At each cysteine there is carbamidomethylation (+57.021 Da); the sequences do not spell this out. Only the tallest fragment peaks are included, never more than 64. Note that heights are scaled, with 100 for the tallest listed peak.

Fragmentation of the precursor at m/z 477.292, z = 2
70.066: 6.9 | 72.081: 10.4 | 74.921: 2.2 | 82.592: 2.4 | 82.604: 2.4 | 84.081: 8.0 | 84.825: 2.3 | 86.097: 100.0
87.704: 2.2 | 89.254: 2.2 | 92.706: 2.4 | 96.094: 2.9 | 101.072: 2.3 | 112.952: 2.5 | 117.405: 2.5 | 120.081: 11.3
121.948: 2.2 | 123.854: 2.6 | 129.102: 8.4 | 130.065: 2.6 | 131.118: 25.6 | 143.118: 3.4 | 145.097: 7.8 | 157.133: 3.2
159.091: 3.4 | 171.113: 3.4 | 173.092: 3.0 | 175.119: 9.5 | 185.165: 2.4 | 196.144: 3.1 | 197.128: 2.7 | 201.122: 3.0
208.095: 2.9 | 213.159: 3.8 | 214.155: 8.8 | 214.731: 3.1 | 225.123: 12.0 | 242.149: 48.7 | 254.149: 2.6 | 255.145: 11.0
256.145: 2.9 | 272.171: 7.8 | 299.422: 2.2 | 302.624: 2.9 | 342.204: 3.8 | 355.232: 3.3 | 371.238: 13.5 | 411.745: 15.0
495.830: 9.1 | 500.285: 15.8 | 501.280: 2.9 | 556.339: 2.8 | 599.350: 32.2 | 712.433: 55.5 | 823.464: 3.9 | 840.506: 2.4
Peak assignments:
imm. P: 70.066
imm. V: 72.081
imm. L/I: 86.097
imm. Q: 101.072
y1: 175.119
internal IV-CO: 185.165
internal VP: 197.128
internal IV: 213.159
a2: 214.155
b2-NH3: 225.123
b2: 242.149
y2-NH3: 255.145
y2: 272.171
internal IVE: 342.204
b3: 355.232
y3: 371.238
y7-H2O++: 411.745
y4: 500.285
y5: 599.350
y6: 712.433
y7-NH3: 823.464
Interpretation: IQIVEVPR (confidence 99%)
Modifications: none
Explained intensity: 71%
Cleavages seen: 6 of 7
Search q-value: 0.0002
Neutral mass: 952.569 Da

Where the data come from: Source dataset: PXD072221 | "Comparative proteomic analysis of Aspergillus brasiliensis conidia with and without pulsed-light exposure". The biological material was derived from Aspergillus brasiliensis CBS 101740. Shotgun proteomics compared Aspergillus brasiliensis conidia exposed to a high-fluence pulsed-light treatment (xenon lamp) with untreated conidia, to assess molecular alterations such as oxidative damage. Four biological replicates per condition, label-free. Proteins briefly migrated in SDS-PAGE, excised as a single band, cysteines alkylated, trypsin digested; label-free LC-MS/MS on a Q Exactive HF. Sample conditions: strain: CBS 101740; material: conidia; treatment: pulsed light; dose: 1.24 J/cm2. Digestion: trypsin. Recorded on Q Exactive HF.